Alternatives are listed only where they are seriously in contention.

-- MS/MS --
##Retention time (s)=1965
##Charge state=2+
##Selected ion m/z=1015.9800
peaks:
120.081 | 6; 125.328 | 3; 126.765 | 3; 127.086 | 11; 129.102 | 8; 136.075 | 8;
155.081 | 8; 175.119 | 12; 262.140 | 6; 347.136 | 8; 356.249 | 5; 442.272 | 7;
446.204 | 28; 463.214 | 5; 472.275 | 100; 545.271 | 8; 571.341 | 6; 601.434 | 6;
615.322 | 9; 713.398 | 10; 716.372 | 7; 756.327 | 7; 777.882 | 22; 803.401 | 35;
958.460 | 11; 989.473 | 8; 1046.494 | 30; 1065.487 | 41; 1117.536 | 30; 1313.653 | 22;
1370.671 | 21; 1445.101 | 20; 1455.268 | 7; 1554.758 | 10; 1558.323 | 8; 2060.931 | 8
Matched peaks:
y9+	803.40
y12+	1117.54
y11+	1046.49
y17++	777.88
y14+	1313.65
y15+	1370.67
y1+	175.12
y17+	1554.76
y7+	615.32
y10+	989.47
y8+	716.37
What it could be:
* ASSSSGPSGPVAGWSTGPSGAAR (very likely)
Modifications: none
Mass error: +0.1 ppm
Explained intensity: 38%
Backbone bonds with an ion: 10 of 22
Protein match: Transmembrane protein 70, mitochondrial (TMEM70, Q9BUB7)
Organism: Homo sapiens
Precursor neutral mass: 2029.945 Da
Residues whose order the peaks leave open: A1-G6, P7-S8, P10-V11, G17-A22

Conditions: Organism of origin: Homo sapiens. Digestion protease: trypsin. MS/MS fragmentation: HCD.